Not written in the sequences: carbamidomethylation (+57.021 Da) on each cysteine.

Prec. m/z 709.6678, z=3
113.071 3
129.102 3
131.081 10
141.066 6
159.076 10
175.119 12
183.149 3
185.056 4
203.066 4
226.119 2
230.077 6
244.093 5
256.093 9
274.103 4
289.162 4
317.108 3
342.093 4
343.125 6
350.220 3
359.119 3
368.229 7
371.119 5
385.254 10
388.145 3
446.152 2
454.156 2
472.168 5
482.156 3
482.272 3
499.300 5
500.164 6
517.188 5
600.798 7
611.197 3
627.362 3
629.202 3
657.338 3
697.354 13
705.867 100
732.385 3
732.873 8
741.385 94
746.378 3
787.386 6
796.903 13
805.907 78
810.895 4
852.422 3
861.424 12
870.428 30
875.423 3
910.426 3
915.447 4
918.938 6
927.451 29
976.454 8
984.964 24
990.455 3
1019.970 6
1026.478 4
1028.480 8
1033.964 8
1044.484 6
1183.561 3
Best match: ASDNEEAPLREQCQNPLR
Assignment confidence: 99%
Modifications: only the fixed ones
Formula: C85H139N29O33S
Explained intensity: 90%
Backbone bonds with an ion: 16 of 17
Neutral mass: 2125.982 Da
Order not fixed by the main ion series: P16-L17
Peak annotations:
a2 131.081
b2-H2O 141.066
b2 159.076
y1 175.119
int. SD-H2O 185.056
int. SD 203.066
int. DN 230.077
int. NE 244.093
b3-H2O 256.093
b3 274.103
int. SDN 317.108
int. DNE 359.119
y3-NH3 368.229
b4-NH3 371.119
y3 385.254
b4 388.145
int. SDNE 446.152
y4-NH3 482.272
y4 499.300
b5-NH3 500.164
b5 517.188
y9++ 600.798
y5 627.362
b6-NH3 629.202
y10++ 657.338
y11-NH3++ 697.354
y11++ 705.867
y12-H2O++ 732.385
y12-NH3++ 732.873
y12++ 741.385
y6 787.386
y13-H2O++ 796.903
y13++ 805.907
y14-H2O++ 861.424
y14++ 870.428
y7 915.447
y15-NH3++ 918.938
y15++ 927.451
y16-NH3++ 976.454
y16++ 984.964
y17-NH3++ 1019.970
y8-H2O 1026.478
y17++ 1028.480
y8 1044.484
y9-NH3 1183.561

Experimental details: Sample conditions: run type: standard. Peptide fragmentation: HCD. Material: synthetic peptides.